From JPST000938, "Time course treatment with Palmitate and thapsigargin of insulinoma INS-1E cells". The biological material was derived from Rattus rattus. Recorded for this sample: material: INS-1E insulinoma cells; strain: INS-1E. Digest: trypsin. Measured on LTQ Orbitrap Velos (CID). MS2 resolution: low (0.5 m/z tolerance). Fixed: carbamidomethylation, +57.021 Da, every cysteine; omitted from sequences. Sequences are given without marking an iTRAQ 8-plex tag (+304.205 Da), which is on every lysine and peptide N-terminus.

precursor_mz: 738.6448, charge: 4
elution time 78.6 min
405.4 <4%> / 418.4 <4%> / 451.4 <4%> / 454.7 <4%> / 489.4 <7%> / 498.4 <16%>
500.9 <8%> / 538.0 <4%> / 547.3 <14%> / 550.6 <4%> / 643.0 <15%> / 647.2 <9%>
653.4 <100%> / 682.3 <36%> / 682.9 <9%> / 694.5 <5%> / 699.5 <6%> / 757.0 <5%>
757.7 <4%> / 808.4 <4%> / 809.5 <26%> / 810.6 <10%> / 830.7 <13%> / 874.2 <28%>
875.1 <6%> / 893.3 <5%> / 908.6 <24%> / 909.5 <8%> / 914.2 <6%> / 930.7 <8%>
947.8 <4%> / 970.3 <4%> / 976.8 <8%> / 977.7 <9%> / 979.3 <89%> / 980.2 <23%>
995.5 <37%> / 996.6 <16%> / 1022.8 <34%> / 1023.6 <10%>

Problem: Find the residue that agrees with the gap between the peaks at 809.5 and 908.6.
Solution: Gap: 99.1 | Match: valine (V) | Residue mass: 99.1

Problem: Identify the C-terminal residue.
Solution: R, arginine.

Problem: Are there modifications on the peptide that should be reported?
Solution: Yes. To be listed: oxidation on M10.

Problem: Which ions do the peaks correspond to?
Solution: y5++ (500.9) | y6++ (550.6) | y8++ (643.0) | y9++ (699.5) | y10++ (757.0) | y11++ (830.7) | y12++ (874.2) | y13++ (930.7) | y14++ (979.3) | y14+++ (653.4) | y15++ (1022.8) | y15+++ (682.3) | b1 (418.4) | b2 (547.3) | b3 (694.5) | b4 (809.5) | b5 (908.6) | b6 (995.5) | b6++ (498.4) | b15++ (976.8) | b6-H2O (977.7) | b9++ or y14-H2O+++ (647.2) | b4 isotope (810.6) | b5 isotope (909.5) | b6 isotope (996.6)

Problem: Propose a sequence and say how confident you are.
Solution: LEFDVSPLSM[+15.9949]DIGQVYKETR
Probability correct: 0.99

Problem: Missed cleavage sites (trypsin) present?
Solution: The number of missed sites is 1: after K17.